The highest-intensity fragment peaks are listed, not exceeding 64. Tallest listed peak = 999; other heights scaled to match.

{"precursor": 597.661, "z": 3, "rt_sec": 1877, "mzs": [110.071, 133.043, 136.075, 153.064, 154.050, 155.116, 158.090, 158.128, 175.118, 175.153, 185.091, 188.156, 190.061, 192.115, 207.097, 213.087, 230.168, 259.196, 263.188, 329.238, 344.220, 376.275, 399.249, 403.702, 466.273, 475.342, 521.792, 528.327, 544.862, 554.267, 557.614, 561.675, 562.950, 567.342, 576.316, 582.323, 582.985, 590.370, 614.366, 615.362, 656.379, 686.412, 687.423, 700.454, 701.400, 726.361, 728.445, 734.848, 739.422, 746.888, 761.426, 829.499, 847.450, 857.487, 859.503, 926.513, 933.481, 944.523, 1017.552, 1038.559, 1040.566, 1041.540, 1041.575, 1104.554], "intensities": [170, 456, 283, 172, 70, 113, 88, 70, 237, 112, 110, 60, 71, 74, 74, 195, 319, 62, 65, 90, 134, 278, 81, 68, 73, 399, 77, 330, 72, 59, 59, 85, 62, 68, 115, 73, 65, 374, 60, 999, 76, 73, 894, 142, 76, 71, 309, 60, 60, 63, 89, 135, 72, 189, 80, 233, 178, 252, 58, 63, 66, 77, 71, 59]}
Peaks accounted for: 376.275 y1; 475.342 y2; 590.370 y3; 687.423 y4; 847.450 y5; 329.238 b1; 615.362 b4; 728.445 b5; 857.487 b6; 944.523 b7; 1104.554 b8; 926.513 b7-H2O; 700.454 a5; 829.499 a6; 185.091 int(PD-CO); 213.087 int(PD); 133.043 imm(C(cam)); 230.168 whole tag
Putative IDs: {"[TMT6plex]-VAQSLESC[Carbamidomethyl]PDVK[TMT6plex]": 0.99}
Modified residues: a TMT 6/10/11-plex tag on the N-terminus, carbamidomethylation on C8 and a TMT 6/10/11-plex tag on K12
Intensity explained: 56%
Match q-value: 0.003
Precursor neutral mass: 1789.961 Da
Termini: one end was not made by the enzyme
Order not fixed by the main ion series: A2-S4

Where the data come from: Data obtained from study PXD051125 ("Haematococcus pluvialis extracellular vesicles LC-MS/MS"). enzyme=trypsin.